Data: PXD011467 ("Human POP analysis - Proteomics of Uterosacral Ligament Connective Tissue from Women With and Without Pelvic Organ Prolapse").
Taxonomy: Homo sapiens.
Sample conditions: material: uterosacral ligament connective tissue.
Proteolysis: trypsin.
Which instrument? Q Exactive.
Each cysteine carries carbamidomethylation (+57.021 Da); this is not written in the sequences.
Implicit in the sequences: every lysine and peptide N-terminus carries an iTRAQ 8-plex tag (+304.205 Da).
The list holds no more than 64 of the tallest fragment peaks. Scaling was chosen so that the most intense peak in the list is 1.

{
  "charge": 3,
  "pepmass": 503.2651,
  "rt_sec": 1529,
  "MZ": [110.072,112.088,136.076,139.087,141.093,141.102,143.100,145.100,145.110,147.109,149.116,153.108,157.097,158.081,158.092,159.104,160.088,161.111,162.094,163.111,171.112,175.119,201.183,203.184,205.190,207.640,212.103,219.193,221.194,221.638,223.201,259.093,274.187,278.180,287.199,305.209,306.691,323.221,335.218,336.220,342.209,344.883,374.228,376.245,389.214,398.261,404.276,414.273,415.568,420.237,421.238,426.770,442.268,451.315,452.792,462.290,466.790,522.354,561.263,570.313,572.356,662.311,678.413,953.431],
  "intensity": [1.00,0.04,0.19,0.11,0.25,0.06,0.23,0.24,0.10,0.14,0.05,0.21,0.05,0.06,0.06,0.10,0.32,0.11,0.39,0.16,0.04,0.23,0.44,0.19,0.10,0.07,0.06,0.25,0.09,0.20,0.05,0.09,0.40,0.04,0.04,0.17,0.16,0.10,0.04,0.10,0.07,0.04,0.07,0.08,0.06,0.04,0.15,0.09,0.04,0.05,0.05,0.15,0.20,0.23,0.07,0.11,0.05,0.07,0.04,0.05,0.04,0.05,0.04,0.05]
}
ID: HLGAYTGDDVR, 99%
Mods: only the fixed ones
Molecular formula: C58[13C]7H102N19[15N]O21
Monoisotopic mass: 1506.7734 Da
Precursor mass error: +0.1 ppm
Cleavages seen: 9 of 10
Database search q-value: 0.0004
Order not shown by the fragments: G7-D8
Peaks accounted for:
| m/z | ion |
|---|---|
| 175.12 | y1 +R |
| 274.19 | y2 +V |
| 389.21 | y3 +D |
| 561.26 | y5 +GD |
| 662.31 | y6 +T |
| 953.43 | y9 +GAY |
| 442.27 | b1 +H |
| 221.64 | b1²⁺ |
| 278.18 | b2²⁺ +L |
| 306.69 | b3²⁺ +G |
| 342.21 | b4²⁺ +A |
| 158.09 | y1-NH3 |
| 414.27 | a1 |
| 110.07 | immonium H |
| 112.09 | immonium R-NH3 |
| 136.08 | immonium Y |